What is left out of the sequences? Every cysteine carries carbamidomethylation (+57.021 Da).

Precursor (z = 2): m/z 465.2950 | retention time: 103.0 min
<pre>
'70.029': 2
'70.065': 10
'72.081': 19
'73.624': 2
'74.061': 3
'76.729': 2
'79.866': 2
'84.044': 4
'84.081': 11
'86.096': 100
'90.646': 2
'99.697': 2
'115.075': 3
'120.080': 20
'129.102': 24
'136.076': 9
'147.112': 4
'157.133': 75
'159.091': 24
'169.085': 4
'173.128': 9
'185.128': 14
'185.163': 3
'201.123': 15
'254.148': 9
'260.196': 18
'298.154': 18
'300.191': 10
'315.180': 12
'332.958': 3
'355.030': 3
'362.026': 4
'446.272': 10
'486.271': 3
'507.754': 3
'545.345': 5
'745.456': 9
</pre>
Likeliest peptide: AISLVWKL
How sure: likely, 70%
Alternatives: ALSIVWKL [long shot, 25%]
These differ only by I and L, which have the same mass.
Neutral mass: 928.575 Da
Peak annotations under the best match:
- 72.081: Imm-V
- 84.081: Imm-K-17
- 86.096: Imm-L/I
- 157.133: a2
- 159.091: Imm-W
- 173.128: int. IS-28
- 185.128: b2
- 201.123: int. IS
- 254.148: b3-18
- 260.196: y2
- 300.191: int. SLV
- 315.180: int. WK
- 446.272: y3
- 486.271: int. SLVW
- 545.345: y4
- 745.456: y6

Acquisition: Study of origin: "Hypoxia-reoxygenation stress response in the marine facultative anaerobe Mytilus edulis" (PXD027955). Sampled organism(s): Mytilus edulis. Recorded for this sample: material: digestive gland mitochondria; extract: phosphoprotein enrichment; treatment: normoxic control. Digested with trypsin. Measurements were performed with Q Exactive as the instrument.